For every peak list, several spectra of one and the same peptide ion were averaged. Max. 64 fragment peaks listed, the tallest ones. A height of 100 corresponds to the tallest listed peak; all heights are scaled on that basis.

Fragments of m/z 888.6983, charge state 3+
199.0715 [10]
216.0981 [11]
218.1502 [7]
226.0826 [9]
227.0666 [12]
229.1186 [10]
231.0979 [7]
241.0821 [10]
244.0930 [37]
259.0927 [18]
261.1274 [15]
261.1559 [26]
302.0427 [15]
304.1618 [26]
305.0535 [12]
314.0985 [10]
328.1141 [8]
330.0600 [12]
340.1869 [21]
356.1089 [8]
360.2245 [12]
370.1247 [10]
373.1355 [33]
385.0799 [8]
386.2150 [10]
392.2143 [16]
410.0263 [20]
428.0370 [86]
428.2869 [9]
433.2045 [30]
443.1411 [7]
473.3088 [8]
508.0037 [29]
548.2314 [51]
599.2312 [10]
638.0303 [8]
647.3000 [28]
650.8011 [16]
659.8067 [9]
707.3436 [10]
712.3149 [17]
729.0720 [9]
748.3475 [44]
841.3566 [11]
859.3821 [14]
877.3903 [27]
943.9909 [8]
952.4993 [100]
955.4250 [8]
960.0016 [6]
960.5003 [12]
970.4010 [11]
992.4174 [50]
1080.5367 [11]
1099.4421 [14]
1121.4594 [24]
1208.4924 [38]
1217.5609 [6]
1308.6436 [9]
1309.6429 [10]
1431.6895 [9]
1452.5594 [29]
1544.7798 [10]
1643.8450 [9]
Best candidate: NEEPEIEEEIDESEDETVDEER
Match probability: 99%
Also possible: none in contention
Modifications: none
Chemical formula: C106H162N26O54
Matched intensity: 51%
Bonds covered: 17 of 21
Source protein: Cell division protein DamX (damX, P11557)
Peak annotations: {"216.10": "a2", "226.08": "b2-H2O", "227.07": "b2-NH3", "229.12": "internal ID", "231.10": "internal ET", "241.08": "internal EE-H2O", "244.09": "b2", "259.09": "internal EE", "304.16": "y2", "340.19": "internal PEI", "356.11": "b3-NH3", "373.14": "b3", "433.20": "y3", "548.23": "y4", "599.23": "b5", "647.30": "y5", "712.31": "b6", "748.35": "y6", "841.36": "b7", "859.38": "y7-H2O", "877.39": "y7", "970.40": "b8", "992.42": "y8", "1099.44": "b9", "1121.46": "y9", "1208.49": "y10", "1452.56": "y12"}

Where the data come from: The sample was prepared from Escherichia coli. Fragmentation type: HCD.